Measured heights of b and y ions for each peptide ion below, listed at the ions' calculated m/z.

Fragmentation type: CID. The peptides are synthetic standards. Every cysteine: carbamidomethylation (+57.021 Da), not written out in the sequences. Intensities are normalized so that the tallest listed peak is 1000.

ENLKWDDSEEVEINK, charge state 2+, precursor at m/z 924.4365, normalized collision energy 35
357.177 <57> "b3+"
374.240 <114> "y3+"
485.272 <57> "b4+"
503.282 <171> "y4+"
602.351 <143> "y5+"
623.765 <57> "b10++"
671.351 <86> "b5+"
673.299 <57> "b11++"
731.393 <114> "y6+"
737.820 <114> "b12++"
746.352 <286> "y12++"
786.378 <200> "b6+"
794.362 <86> "b13++"
802.894 <200> "y13++"
851.384 <171> "b14++"
859.915 <286> "y14++"
860.436 <371> "y7+"
901.405 <543> "b7+"
947.468 <514> "y8+"
988.437 <29> "b8+"
1062.495 <257> "y9+"
1117.480 <57> "b9+"
1177.522 <514> "y10+"
1246.522 <114> "b10+"
1345.591 <143> "b11+"
1363.601 <1000> "y11+"
1474.633 <200> "b12+"
1491.696 <86> "y12+"
1587.717 <171> "b13+"
1701.760 <57> "b14+"

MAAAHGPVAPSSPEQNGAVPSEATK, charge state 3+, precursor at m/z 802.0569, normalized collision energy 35
319.198 <10> "y3+"
482.218 <20> "b5+"
539.240 <40> "b6+"
551.280 <20> "y11++"
615.802 <20> "y12++"
632.325 <910> "y6+"
652.309 <30> "b14++"
664.328 <380> "y13++"
707.844 <90> "y14++"
716.338 <110> "b15++"
731.393 <210> "y7+"
735.361 <140> "b8+"
773.359 <180> "b16++"
806.398 <130> "b9+"
835.405 <130> "y17++"
837.389 <300> "b18++"
859.452 <180> "y9+"
886.923 <1000> "b19++"
933.466 <10> "y19++"
961.976 <20> "y20++"
973.495 <130> "y10+"
990.483 <50> "b11+"
1043.487 <30> "b22++"
1077.515 <170> "b12+"
1079.005 <100> "b23++"
1101.553 <40> "y11+"
1129.529 <30> "b24++"
1303.610 <30> "b14+"
1327.649 <40> "y13+"

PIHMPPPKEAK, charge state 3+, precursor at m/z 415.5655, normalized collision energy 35
147.113 <40> "y1+"
174.605 <20> "b3++"
211.144 <180> "b2+"
218.150 <280> "y2+"
240.125 <30> "b4++"
288.652 <80> "b5++"
335.200 <60> "y6++"
337.178 <90> "b6++"
347.193 <20> "y3+"
348.203 <160> "b3+"
383.727 <340> "y7++"
385.705 <20> "b7++"
449.247 <200> "y8++"
449.752 <170> "b8++"
475.287 <40> "y4+"
479.243 <200> "b4+"
514.273 <700> "b9++"
517.776 <1000> "y9++"
549.792 <100> "b10++"
572.340 <180> "y5+"
574.318 <200> "y10++"
576.296 <70> "b5+"
669.393 <110> "y6+"
766.446 <520> "y7+"
897.486 <30> "y8+"
898.497 <20> "b8+"

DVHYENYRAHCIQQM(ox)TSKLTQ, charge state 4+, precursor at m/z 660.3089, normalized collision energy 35
215.103 <20> "b2+"
248.124 <70> "y2+"
258.116 <20> "b4++"
339.195 <10> "y6++"
352.162 <110> "b3+"
361.208 <20> "y3+"
412.713 <50> "y7++"
429.195 <10> "b10+++"
476.742 <130> "y8++"
482.539 <90> "b11+++"
489.303 <60> "y4+"
497.575 <20> "y12+++"
515.225 <80> "b4+"
520.233 <60> "b12+++"
521.254 <30> "y13+++"
539.241 <50> "b8++"
540.771 <120> "y9++"
562.920 <960> "b13+++"
573.287 <40> "y14+++"
574.760 <50> "b9++"
576.335 <220> "y5+"
597.313 <50> "y10++"
605.606 <1000> "b14+++"
627.642 <260> "y15+++"
643.289 <370> "b10++"
644.267 <200> "b5+"
665.656 <10> "y16+++"
677.383 <420> "y6+"
688.300 <150> "b16+++"
708.670 <80> "y17+++"
717.311 <50> "b17+++"
723.304 <380> "b11++"
745.858 <70> "y12++"
758.310 <90> "b6+"
760.009 <280> "b18+++"
763.025 <300> "y18+++"
779.846 <600> "b12++"
781.377 <140> "y13++"
797.704 <320> "b19+++"
808.711 <410> "y19+++"
824.418 <320> "y7+"
831.386 <900> "b20+++"
843.876 <780> "b13++"
859.427 <30> "y14++"
907.905 <150> "b14++"
921.374 <20> "b7+"
940.959 <10> "y15++"
952.477 <130> "y8+"
981.423 <40> "b15++"
1031.947 <20> "b16++"
1062.502 <30> "y17++"
1075.463 <60> "b17++"
1077.475 <20> "b8+"
1080.535 <30> "y9+"
1139.510 <20> "b18++"
1148.512 <10> "b9+"

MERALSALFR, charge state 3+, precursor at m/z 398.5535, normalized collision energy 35
175.119 <66> "y1+"
218.139 <148> "y3++"
253.658 <131> "y4++"
261.090 <115> "b2+"
297.174 <410> "y5++"
301.160 <377> "b5++"
322.187 <951> "y2+"
344.676 <213> "b6++"
353.716 <33> "y6++"
380.195 <508> "b7++"
389.235 <197> "y7++"
417.191 <49> "b3+"
435.271 <1000> "y3+"
436.737 <295> "b8++"
467.285 <377> "y8++"
488.229 <229> "b4+"
506.309 <459> "y4+"
510.271 <16> "b9++"
531.806 <787> "y9++"
593.341 <639> "y5+"
601.313 <410> "b5+"
688.345 <131> "b6+"
759.382 <229> "b7+"

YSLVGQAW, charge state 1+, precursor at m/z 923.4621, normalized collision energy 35
276.134 <50> "y2+"
364.187 <10> "b3+"
404.193 <40> "y3+"
461.214 <200> "y4+"
463.255 <70> "b4+"
520.277 <40> "b5+"
560.283 <240> "y5+"
648.335 <390> "b6+"
673.367 <350> "y6+"
719.372 <1000> "b7+"
760.399 <20> "y7+"

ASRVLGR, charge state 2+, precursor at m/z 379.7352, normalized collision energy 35
159.076 <127> "b2+"
175.119 <400> "y1+"
232.140 <382> "y2+"
292.679 <273> "b6++"
300.701 <164> "y5++"
315.178 <364> "b3+"
344.217 <127> "y6++"
345.224 <618> "y3+"
414.246 <127> "b4+"
444.293 <1000> "y4+"
527.330 <473> "b5+"
584.352 <655> "b6+"

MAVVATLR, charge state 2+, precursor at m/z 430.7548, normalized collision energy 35
175.119 <230> "y1+"
203.085 <500> "b2+"
288.203 <40> "y2+"
302.153 <590> "b3+"
329.716 <200> "y6++"
389.251 <240> "y3+"
401.222 <320> "b4+"
460.288 <810> "y4+"
472.259 <120> "b5+"
559.356 <1000> "y5+"
573.307 <30> "b6+"
658.425 <940> "y6+"
686.391 <20> "b7+"
729.462 <210> "y7+"

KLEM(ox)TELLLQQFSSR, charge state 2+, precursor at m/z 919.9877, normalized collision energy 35
349.183 <103> "y3+"
371.229 <69> "b3+"
496.251 <207> "y4+"
624.310 <414> "y5+"
672.366 <34> "b11++"
748.355 <138> "b6+"
752.369 <793> "y6+"
789.416 <34> "b13++"
832.932 <34> "b14++"
855.940 <103> "y14++"
861.439 <241> "b7+"
865.453 <1000> "y7+"
974.523 <310> "b8+"
978.537 <793> "y8+"
1087.607 <310> "b9+"
1091.621 <552> "y9+"
1215.665 <172> "b10+"
1220.663 <310> "y10+"
1321.711 <310> "y11+"
1343.724 <103> "b11+"
1468.746 <241> "y12+"
1490.792 <103> "b12+"
1577.824 <34> "b13+"
1597.789 <276> "y13+"
1710.873 <69> "y14+"

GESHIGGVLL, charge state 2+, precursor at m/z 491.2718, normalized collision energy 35
187.071 <30> "b2+"
245.186 <320> "y2+"
369.182 <60> "b8++"
425.725 <1000> "b9++"
458.297 <20> "y5+"
462.761 <20> "y9++"
524.246 <50> "b5+"
571.381 <20> "y6+"
581.268 <20> "b6+"
638.289 <20> "b7+"
737.358 <680> "b8+"
795.472 <60> "y8+"
850.442 <690> "b9+"

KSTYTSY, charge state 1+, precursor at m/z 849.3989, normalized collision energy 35
269.113 <50> "y2+"
317.182 <100> "b3+"
370.161 <150> "y3+"
480.245 <390> "b4+"
533.224 <110> "y4+"
581.293 <560> "b5+"
634.272 <150> "y5+"
668.325 <1000> "b6+"
721.304 <150> "y6+"

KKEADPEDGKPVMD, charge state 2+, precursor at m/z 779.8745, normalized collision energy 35
257.197 <20> "b2+"
265.085 <40> "y2+"
386.240 <20> "b3+"
457.277 <30> "b4+"
461.206 <220> "y4+"
572.304 <870> "b5+"
589.301 <20> "y5+"
598.301 <30> "b11++"
646.323 <410> "y6+"
647.836 <230> "b12++"
651.780 <10> "y12++"
669.357 <20> "b6+"
713.356 <420> "b13++"
715.827 <260> "y13++"
761.350 <140> "y7+"
798.399 <50> "b7+"
890.392 <10> "y8+"
913.426 <480> "b8+"
970.448 <60> "b9+"
987.445 <1000> "y9+"
1098.543 <380> "b10+"
1102.472 <50> "y10+"
1173.509 <50> "y11+"
1294.664 <10> "b12+"
1302.552 <80> "y12+"

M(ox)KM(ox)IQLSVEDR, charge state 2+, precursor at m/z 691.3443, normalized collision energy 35
276.138 <400> "b2+"
290.146 <300> "y2+"
359.690 <200> "y6++"
419.188 <300> "y3+"
423.173 <200> "b3+"
518.257 <300> "y4+"
536.257 <200> "b4+"
604.289 <200> "b10++"
605.289 <1000> "y5+"
617.827 <400> "y10++"
664.316 <400> "b5+"
718.373 <800> "y6+"
777.400 <300> "b6+"
846.432 <800> "y7+"
864.432 <100> "b7+"
959.516 <1000> "y8+"
963.500 <200> "b8+"
1092.543 <300> "b9+"
1106.551 <900> "y9+"
1207.570 <400> "b10+"

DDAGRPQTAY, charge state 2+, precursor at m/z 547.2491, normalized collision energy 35
182.081 <170> "y1+"
231.061 <50> "b2+"
253.118 <70> "y2+"
302.098 <30> "b3+"
354.166 <50> "y3+"
359.120 <10> "b4+"
421.194 <40> "b8++"
432.222 <80> "y8++"
456.712 <1000> "b9++"
482.225 <20> "y4+"
489.736 <10> "y9++"
515.221 <300> "b5+"
579.277 <250> "y5+"
735.378 <20> "y6+"
740.332 <120> "b7+"
792.400 <110> "y7+"
841.380 <130> "b8+"
863.437 <70> "y8+"
912.417 <410> "b9+"